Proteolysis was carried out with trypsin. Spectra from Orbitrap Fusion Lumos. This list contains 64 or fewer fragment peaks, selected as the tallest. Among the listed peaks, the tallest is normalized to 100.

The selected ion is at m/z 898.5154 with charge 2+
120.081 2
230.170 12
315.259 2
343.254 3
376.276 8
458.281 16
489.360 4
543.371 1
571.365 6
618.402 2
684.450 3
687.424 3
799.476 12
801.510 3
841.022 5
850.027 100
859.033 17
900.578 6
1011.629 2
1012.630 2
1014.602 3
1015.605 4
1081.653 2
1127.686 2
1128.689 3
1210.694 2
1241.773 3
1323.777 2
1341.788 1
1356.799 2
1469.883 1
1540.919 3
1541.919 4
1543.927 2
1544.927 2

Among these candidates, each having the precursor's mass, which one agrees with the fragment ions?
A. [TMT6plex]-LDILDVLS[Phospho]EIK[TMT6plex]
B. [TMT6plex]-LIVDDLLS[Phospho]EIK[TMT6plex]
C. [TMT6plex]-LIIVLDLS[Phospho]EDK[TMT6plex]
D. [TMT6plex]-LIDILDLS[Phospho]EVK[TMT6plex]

Answer: A

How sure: secure, 99%
Peak assignments: [(376.276, "y1"), (489.360, "y2"), (618.402, "y3"), (343.254, "b1"), (458.281, "b2"), (571.365, "b3"), (684.450, "b4"), (799.476, "b5"), (1011.629, "b7"), (687.424, "y4-H3PO4"), (1014.602, "y7-H3PO4"), (1127.686, "y8-H3PO4"), (315.259, "a1"), (543.371, "a3"), (230.170, "tag ion")]